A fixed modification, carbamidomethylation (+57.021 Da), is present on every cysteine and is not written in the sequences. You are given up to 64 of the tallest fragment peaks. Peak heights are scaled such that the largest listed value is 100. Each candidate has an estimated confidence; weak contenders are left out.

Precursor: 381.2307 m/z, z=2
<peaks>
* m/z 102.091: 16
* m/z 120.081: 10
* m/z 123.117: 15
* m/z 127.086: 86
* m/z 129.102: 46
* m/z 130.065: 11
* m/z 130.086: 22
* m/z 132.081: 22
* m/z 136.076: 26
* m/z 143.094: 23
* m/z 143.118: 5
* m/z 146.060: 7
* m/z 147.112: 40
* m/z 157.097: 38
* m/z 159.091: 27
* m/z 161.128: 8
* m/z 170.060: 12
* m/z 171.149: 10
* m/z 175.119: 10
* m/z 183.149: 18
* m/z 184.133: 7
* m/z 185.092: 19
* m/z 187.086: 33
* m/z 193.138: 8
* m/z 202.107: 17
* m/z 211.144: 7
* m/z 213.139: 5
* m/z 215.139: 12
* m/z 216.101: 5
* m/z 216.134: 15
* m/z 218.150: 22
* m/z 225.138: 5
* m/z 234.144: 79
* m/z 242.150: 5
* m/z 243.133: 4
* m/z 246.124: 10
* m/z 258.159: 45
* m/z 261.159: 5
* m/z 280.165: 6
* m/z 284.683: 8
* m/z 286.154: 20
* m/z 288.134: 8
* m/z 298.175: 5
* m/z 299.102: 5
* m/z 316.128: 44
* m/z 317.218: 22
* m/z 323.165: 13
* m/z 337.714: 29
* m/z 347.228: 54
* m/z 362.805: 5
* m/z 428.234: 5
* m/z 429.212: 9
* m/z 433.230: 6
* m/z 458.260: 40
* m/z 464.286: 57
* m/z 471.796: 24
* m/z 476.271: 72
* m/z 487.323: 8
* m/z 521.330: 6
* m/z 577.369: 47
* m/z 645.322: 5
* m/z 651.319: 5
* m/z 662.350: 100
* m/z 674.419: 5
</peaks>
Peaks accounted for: y1 +K (147.112); y3 +LG (317.218); y4 +F (464.286); y5 +L (577.369); y6 +P (674.419); y6++ (337.714); b2 +SP (185.092); b3 +L (298.175); y1-H2O (129.102); y1-NH3 (130.086); b3-H2O (280.165); a2 (157.097); imm. F (120.081)
Peptide candidates:
- SPLFLGK: confident
PTMs: none
Chemical formula: C37H60N8O9
Calculated monoisotopic mass: 760.4483 Da
Explained intensity: 25%
Measured neutral mass: 760.447 Da
Order taken from the database: L5-G6

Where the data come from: Protein cleavage by trypsin. The instrument was Q Exactive HF-X.